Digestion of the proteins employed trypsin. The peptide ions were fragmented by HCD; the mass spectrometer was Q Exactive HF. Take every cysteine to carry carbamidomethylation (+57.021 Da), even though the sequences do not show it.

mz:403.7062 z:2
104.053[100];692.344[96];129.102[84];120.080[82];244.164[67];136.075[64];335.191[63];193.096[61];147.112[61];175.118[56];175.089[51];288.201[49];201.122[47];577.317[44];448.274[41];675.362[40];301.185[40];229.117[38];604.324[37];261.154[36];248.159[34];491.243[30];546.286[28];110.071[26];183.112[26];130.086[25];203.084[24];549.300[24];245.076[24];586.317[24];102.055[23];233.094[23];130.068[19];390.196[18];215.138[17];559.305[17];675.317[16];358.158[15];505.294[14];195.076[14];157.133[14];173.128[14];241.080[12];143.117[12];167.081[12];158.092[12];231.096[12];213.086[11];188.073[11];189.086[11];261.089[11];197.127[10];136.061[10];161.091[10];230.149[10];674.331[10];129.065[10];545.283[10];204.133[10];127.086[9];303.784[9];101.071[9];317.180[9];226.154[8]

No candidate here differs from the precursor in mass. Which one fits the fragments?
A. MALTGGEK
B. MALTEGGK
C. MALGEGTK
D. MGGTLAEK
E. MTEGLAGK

The answer is B, MALTEGGK. The matched b and y ions number 6 for A, 8 for B, 6 for C, 2 for D and 4 for E.

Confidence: 0.99
Peaks accounted for:
102.055 → Imm-E
104.053 → Imm-M
129.102 → y(1)-18
130.086 → y(1)-17
147.112 → y(1)
175.089 → a(2)
203.084 → b(2)
204.133 → y(2)
261.154 → y(3)
390.196 → y(4)
491.243 → y(5)
586.317 → y(6)-18
604.324 → y(6)
675.362 → y(7)